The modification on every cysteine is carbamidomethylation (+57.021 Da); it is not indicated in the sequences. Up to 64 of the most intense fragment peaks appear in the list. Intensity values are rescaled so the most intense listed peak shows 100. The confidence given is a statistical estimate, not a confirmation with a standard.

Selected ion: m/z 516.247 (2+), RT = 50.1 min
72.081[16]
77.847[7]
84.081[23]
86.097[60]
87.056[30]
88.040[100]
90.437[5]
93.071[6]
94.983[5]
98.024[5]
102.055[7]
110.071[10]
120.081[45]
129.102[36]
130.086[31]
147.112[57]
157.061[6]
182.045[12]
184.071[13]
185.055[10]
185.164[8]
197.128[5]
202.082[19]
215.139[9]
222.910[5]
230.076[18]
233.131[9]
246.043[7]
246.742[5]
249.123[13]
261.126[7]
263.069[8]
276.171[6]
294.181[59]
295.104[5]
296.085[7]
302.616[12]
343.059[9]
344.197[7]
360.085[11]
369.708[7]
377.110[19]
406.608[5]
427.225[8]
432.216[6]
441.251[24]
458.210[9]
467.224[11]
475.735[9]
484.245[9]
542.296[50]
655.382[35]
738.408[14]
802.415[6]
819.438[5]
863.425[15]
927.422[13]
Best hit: NDM[+15.9949]ITFFK
Posterior probability: 0.99
Modified residues: oxidation on M3
Chemical formula: C47H70N10O14S
Share of listed intensity explained: 72%
Bonds covered: 6 of 7
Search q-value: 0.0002
Protein match: Uncharacterized protein (ASPBRDRAFT_179032, A0A1L9UH85)
Protein's organism: Aspergillus brasiliensis
Peak assignments:
y(1): 147.112
y(2): 294.181
y(3): 441.251
y(4): 542.296
y(5): 655.382
y(6): 802.415
b(2): 230.076
b(3): 377.110
y(1)-H2O: 129.102
y(1)-NH3: 130.086
y(2)-H2O: 276.171
b(3)-NH3: 360.085
a(1): 87.056
a(2): 202.082
precursor-CH4SO²⁺: 484.245
IT-H2O internal: 197.128
IT internal: 215.139
M[+15.9949]I-CO internal: 233.131
TF internal: 249.123
M[+15.9949]I internal: 261.126
DM[+15.9949] internal: 263.069
immonium K-NH3: 84.081
immonium L/I: 86.097
immonium D: 88.040
immonium F: 120.081

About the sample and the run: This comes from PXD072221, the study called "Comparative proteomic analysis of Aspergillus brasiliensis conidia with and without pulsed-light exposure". Origin (species): Aspergillus brasiliensis CBS 101740. Sample conditions: strain: CBS 101740; material: conidia; treatment: untreated control; dose: 0 J/cm2. Digestion of the proteins employed trypsin. Instrument of acquisition: Q Exactive HF.